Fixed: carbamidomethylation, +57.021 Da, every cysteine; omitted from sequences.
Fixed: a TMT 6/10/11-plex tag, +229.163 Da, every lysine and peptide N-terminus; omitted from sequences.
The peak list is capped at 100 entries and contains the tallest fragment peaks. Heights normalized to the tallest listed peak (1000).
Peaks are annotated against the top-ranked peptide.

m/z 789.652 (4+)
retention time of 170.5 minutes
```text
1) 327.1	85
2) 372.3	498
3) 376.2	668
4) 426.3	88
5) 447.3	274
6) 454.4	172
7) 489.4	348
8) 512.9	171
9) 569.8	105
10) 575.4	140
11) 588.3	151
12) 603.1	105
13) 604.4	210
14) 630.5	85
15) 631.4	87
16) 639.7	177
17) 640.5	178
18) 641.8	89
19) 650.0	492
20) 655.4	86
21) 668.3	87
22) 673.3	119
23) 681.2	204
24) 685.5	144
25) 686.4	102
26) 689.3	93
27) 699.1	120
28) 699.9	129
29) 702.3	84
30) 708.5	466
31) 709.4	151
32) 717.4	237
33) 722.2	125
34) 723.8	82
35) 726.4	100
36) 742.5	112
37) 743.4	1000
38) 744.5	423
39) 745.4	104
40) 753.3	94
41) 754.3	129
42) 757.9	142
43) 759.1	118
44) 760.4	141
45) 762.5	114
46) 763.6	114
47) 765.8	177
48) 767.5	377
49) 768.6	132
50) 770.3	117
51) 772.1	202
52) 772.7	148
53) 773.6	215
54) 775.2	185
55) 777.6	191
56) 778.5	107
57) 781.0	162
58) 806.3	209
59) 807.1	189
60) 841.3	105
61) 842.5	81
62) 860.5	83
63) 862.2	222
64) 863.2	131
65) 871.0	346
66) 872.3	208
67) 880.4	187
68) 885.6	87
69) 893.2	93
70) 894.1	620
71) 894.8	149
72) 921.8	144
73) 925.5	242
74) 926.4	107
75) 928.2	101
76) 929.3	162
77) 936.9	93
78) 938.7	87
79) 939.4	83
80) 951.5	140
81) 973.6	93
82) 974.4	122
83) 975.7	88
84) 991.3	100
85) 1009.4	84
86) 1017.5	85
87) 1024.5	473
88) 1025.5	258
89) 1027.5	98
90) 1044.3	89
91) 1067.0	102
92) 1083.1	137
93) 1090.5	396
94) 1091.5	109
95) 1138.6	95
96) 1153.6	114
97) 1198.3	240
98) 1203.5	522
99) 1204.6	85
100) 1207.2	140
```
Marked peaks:
m/z 376.2: y1 +K
m/z 447.3: y2 +A
m/z 575.4: y3 +Q
m/z 743.4: y5 +PA
m/z 372.3: y5²⁺
m/z 973.6: y7 +TE
m/z 708.5: y11²⁺
m/z 894.1: y15²⁺
m/z 1009.4: y17²⁺ +CA
m/z 668.3: b3 +YFQ
m/z 767.5: b4 +V
m/z 925.5: b6 +SA
m/z 1024.5: b7 +V
m/z 1138.6: b8 +N
m/z 650.0: b9²⁺ +C
m/z 871.0: b14²⁺
m/z 1207.2: b20²⁺
m/z 726.4: y5-NH3
m/z 744.5: y5 13C
m/z 768.6: b4 13C
m/z 926.4: b6 13C
m/z 1025.5: b7 13C
Proposed peptide: YFQVSAVNCAGQGEPITMTEPAQAK 99%
Chemical formula: C132[13C]8H221N33[15N]2O43S2
Monoisotopic mass: 3154.5833 Da
Intensity explained: 39%
Backbone bonds with an ion: 13 of 24
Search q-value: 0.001
From protein: Titin (Ttn, A2ASS6)
Termini: one end was not made by the enzyme
Residues whose order the peaks leave open: Y1-Q3, S5-A6, G11-E14, P15-M18, T19-E20, P21-A22

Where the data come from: The sample was obtained from Mus musculus. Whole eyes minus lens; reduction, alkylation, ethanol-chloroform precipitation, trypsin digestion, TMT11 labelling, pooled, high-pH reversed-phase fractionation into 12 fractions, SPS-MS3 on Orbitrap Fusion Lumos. The peptides result from digestion with trypsin. Run on Orbitrap Fusion Lumos, fragmented with CID. Expect fragment mass errors of up to 0.5 m/z.